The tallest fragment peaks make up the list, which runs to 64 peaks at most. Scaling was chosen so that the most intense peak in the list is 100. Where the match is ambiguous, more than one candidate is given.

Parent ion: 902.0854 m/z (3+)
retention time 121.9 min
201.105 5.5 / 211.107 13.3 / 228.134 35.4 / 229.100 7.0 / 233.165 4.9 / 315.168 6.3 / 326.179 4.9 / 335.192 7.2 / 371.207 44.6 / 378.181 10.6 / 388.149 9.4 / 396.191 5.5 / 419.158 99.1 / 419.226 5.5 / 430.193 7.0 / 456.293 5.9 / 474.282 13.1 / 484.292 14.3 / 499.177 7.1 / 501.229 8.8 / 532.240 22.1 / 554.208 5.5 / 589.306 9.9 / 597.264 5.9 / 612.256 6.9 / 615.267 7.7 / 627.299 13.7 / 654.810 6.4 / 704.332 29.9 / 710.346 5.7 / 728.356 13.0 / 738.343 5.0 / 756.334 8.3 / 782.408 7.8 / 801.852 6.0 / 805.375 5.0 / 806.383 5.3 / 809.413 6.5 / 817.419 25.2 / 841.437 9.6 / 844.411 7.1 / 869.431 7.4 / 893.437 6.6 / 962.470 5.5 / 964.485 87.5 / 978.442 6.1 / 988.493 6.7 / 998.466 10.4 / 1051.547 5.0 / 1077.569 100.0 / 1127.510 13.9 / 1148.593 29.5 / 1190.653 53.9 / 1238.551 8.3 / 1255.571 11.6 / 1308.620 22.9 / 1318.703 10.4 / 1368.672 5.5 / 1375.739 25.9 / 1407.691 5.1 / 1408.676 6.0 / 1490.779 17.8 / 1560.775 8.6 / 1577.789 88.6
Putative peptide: FLEETANPSAFEIQEELEEYTSK - 0.90
PTMs: none
Calculated monoisotopic mass: 2703.2439 Da
Precursor error: -3.5 ppm
Explained intensity: 10%
Bonds covered: 9 of 22
Observed mass: 2703.234 Da
Matched peaks: 233.17 (a(2)); 335.19 (y(3)); 501.23 (b(4)-H2O); 627.30 (y(5)); 738.34 (y(6)-H2O); 756.33 (y(6)); 805.38 (b(7)); 869.43 (y(7)); 998.47 (y(8)); 1127.51 (y(9)); 1238.55 (y(10)-NH3); 1255.57 (y(10)); 1368.67 (y(11))

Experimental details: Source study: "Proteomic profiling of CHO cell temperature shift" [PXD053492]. The origin of the sample is Cricetulus griseus. Recorded for this sample: strain: CHO-K1 (monoclonal antibody producing); material: cells; medium: SFM-II; treatment: 37 °C (no shift). Enzyme used for proteolysis: trypsin. Instrument and fragmentation method: Orbitrap Eclipse, HCD.